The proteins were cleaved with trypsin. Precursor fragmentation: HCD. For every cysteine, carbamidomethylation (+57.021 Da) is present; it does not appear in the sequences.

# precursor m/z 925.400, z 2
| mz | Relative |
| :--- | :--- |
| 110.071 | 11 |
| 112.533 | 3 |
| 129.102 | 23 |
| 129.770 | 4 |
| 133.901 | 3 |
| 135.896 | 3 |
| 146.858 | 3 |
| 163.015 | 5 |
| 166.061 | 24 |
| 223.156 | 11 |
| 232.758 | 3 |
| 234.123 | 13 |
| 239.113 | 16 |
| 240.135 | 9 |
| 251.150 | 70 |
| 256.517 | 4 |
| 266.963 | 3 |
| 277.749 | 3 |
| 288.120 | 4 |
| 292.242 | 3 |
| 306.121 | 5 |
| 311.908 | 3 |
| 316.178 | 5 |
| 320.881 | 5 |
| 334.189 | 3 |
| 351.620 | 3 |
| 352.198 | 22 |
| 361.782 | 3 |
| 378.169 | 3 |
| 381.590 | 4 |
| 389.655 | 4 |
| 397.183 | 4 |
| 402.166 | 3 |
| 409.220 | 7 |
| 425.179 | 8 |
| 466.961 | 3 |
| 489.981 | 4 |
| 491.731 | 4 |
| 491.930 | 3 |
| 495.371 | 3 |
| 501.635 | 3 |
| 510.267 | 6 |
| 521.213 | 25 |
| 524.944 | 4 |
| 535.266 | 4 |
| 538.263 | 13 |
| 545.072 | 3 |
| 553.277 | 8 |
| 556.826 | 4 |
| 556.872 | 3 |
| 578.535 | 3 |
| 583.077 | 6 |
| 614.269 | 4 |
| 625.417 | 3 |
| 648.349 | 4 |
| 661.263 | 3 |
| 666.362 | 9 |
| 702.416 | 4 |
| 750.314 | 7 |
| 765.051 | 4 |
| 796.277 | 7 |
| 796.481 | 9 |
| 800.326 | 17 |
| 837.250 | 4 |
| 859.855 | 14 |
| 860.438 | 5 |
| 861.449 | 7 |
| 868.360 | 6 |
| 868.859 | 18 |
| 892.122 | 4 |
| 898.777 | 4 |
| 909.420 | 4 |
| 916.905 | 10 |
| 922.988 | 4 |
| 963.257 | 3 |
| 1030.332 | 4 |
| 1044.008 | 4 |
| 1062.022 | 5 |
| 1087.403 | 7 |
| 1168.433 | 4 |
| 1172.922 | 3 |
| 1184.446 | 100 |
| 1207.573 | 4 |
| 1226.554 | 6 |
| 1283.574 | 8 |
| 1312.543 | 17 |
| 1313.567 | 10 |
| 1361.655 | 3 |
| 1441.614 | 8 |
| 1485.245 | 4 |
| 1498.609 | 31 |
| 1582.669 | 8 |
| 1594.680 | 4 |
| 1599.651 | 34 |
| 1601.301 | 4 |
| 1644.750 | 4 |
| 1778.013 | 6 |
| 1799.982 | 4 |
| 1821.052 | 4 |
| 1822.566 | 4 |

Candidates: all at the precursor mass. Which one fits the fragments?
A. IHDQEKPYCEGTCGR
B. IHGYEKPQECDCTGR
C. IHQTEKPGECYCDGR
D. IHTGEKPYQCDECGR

Chosen: D (IHTGEKPYQCDECGR).

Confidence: 99%
Identified fragments: imm(H) = 110.071 | a2 = 223.156 | int. HT = 239.113 | b2 = 251.150 | int. TGE = 288.120 | b3-H2O = 334.189 | b3 = 352.198 | b4 = 409.220 | int. HTGE = 425.179 | a5 = 510.267 | y4 = 521.213 | b5 = 538.263 | b6-H2O = 648.349 | b6 = 666.362 | y6 = 796.277 | y13^2 = 800.326 | y14-H2O^2 = 859.855 | y14^2 = 868.859 | y8 = 1087.403 | y9 = 1184.446 | y10 = 1312.543 | b12-NH3 = 1441.614 | y12 = 1498.609 | y13 = 1599.651